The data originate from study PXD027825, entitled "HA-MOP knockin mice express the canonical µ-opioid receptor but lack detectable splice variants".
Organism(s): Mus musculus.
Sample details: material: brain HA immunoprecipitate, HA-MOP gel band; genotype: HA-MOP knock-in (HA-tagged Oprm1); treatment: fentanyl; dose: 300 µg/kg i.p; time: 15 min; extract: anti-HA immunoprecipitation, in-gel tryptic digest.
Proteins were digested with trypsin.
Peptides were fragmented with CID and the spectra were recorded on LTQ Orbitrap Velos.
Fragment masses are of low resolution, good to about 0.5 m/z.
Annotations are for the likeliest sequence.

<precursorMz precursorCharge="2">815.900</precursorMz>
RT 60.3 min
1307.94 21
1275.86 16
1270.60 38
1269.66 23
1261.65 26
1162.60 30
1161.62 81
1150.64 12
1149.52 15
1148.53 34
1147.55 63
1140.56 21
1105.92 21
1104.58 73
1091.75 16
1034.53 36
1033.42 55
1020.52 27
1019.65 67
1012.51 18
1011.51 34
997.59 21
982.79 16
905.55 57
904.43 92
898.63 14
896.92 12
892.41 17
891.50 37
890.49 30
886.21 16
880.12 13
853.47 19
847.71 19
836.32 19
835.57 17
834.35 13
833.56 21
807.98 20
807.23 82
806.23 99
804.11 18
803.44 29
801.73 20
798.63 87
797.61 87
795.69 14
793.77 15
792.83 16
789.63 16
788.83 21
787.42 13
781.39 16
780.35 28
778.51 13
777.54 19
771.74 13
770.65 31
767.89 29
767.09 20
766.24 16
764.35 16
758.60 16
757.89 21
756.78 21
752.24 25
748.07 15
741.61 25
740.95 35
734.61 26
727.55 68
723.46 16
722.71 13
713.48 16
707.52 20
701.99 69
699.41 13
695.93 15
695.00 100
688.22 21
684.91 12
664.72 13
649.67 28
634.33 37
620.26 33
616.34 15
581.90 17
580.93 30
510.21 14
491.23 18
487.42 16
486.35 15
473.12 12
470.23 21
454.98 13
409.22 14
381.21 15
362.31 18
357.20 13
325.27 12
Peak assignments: nothing assigned
Putative peptide: unassigned